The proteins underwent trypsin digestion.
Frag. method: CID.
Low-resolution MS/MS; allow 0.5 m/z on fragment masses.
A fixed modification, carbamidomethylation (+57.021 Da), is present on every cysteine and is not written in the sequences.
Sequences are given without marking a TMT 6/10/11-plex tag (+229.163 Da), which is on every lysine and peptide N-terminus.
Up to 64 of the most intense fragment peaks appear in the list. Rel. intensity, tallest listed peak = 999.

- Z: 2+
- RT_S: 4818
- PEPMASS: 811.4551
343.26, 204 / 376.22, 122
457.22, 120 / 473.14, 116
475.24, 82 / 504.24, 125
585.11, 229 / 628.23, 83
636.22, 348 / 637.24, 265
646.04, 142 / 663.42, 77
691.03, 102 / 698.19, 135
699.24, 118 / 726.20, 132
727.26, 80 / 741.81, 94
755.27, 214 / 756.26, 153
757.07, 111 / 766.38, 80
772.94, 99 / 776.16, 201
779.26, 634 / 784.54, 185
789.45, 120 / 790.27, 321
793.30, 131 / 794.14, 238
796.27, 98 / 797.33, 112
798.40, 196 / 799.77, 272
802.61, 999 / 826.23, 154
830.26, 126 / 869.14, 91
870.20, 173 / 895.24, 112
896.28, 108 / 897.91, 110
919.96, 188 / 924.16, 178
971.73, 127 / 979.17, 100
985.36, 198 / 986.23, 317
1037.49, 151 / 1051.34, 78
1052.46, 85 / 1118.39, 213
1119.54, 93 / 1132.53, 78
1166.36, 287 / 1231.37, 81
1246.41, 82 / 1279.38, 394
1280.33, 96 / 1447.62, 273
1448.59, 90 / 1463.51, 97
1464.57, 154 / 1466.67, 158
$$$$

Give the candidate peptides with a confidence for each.
LIEIQYELTDR
Confidence in the match: 0.99
Alternative assignments: n/a

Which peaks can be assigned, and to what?
y4: 504.24
y6: 796.27
y7: 924.16
y8: 1037.49
y9: 1166.36
y10: 1279.38
b1: 343.26
b3: 585.11
b4: 698.19
b5: 826.23
b7: 1118.39
b8: 1231.37
b10: 1447.62
precursor-H2O++: 802.61
b7 13C: 1119.54
y10 13C: 1280.33
b10 13C: 1448.59

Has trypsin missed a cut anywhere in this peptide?
None.

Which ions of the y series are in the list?
y4, y6, y7, y8, y9 and y10.

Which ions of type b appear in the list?
b1, b3, b4, b5, b7, b8 and b10.

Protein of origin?
ARF GTPase-activating protein GIT2 (Git2, Q9JLQ2), residues 219 to 229.